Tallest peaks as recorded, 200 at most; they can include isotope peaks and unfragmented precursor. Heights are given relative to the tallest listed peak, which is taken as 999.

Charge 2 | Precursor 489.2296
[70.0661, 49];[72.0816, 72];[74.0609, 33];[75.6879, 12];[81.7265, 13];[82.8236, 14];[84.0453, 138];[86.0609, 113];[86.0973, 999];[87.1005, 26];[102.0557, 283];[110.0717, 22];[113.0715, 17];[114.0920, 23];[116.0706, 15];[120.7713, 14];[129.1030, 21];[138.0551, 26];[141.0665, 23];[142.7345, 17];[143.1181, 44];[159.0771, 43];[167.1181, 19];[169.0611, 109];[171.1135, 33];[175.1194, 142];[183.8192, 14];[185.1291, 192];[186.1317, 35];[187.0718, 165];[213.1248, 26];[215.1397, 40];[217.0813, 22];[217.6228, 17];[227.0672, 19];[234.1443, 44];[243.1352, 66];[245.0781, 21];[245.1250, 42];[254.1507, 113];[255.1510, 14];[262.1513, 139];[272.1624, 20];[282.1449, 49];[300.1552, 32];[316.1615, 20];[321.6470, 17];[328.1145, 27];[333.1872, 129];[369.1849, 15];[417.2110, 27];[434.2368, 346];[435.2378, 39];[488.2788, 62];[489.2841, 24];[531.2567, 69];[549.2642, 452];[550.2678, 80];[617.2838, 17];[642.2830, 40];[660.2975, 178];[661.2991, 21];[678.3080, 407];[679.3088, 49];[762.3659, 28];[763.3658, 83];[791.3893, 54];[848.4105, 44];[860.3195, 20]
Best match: EGLEDTASR
Estimated probability: 99%
Modified residues: none
Chemical formula: C38H64N12O18
Explained intensity: 78%
Bonds covered: 8 of 8
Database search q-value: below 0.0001
Neutral mass: 976.445 Da
Residues the ladder does not order: none
Ion assignments:
74.0609	immonium T
84.0453	immonium E-H2O
86.0973	immonium L/I
87.1005	immonium L/I iso1
102.0557	a(1)
143.1181	internal-GL-CO
159.0771	a(2)
169.0611	b(2)-H2O
171.1135	internal-GL
175.1194	y(1)
187.0718	b(2)
215.1397	internal-LE-CO
217.0813	internal-DT
217.6228	y(4)++
227.0672	internal-ED-H2O
243.1352	internal-LE
245.0781	internal-ED
245.1250	y(2)-NH3
262.1513	y(2)
272.1624	a(3)
282.1449	b(3)-H2O
300.1552	b(3)
316.1615	y(3)-NH3
333.1872	y(3)
417.2110	y(4)-NH3
434.2368	y(4)
435.2378	y(4) iso1
531.2567	y(5)-H2O
549.2642	y(5)
550.2678	y(5) iso1
660.2975	y(6)-H2O
661.2991	y(6)-H2O iso1
678.3080	y(6)
679.3088	y(6) iso1
791.3893	y(7)
848.4105	y(8)

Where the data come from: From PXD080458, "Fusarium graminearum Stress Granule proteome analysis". Organism: Fusarium graminearum. The sample: extract: stress granule-enriched fraction. Digestion of the proteins employed trypsin. The mass spectrometer used for acquisition was Q Exactive.